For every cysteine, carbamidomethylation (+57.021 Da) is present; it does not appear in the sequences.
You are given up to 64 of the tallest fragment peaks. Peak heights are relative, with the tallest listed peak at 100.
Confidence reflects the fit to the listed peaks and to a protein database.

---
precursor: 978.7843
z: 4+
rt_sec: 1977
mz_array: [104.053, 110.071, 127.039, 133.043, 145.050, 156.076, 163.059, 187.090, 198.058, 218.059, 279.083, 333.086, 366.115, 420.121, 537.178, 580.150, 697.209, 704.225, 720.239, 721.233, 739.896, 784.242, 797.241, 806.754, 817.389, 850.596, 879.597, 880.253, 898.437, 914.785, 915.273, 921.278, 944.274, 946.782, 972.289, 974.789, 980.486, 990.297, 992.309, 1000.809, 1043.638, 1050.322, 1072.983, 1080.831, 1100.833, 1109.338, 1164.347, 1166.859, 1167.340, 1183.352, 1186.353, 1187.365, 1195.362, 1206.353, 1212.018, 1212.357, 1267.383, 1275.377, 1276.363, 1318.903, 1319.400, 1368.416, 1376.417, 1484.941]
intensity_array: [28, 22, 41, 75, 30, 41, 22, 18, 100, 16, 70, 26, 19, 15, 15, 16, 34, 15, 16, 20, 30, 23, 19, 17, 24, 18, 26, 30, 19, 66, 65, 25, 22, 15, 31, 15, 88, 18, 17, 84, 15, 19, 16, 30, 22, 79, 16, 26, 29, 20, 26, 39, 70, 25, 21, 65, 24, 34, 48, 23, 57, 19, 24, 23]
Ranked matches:
  M(+15.99)MSGGGCSCGCDSCGDGCGDGCGDHDHEGCGCGCNH | more likely than not
  MM(+15.99)SGGGCSCGCDSCGDGCGDGCGDHDHEGCGCGCNH | less likely
Localization is not certain.
From protein: Peptidyl-prolyl cis-trans isomerase (DWX27_18920, A0A412P214); Location: 162-197
Fragment assignments, taking the likeliest candidate: 1000.81 y18++, 1109.34 y20++, 133.04 C(cam) immonium, 1195.36 y22++, 279.08 b2, 914.79 y16++, 1212.36 b12-CH4SO, 1319.40 y24++ isotope, 1276.36 b12, 156.08 y1, 1187.37 y10, 697.21 b7, 1275.38 y23++, 972.29 y17++, 1080.83 y19++, 739.90 y20+++, 104.05 M immonium, 879.60 y24+++, 333.09 int. GCD, 1186.35 y22-H2O++, 1166.86 y21++, 921.28 y8, 1376.42 y25++, 1484.94 y27++, 784.24 b8, 1318.90 y24++, 110.07 H immonium, 1100.83 y20-NH3++, 944.27 b9, 1212.02 y34+++, 366.12 b3, 797.24 y22+++, 1050.32 y9, 850.60 y23+++, 990.30 y27+++, 992.31 y18-NH3++, 720.24 y12++, 218.06 int. GC, 420.12 int. GCDS, 537.18 b6, 704.23 y6, 1043.64 y28+++

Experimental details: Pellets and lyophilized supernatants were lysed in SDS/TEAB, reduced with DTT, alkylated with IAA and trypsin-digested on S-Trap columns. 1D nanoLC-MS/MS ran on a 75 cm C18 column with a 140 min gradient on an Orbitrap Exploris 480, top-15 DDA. The protease used was trypsin. Acquisition: HCD on Orbitrap Exploris 480.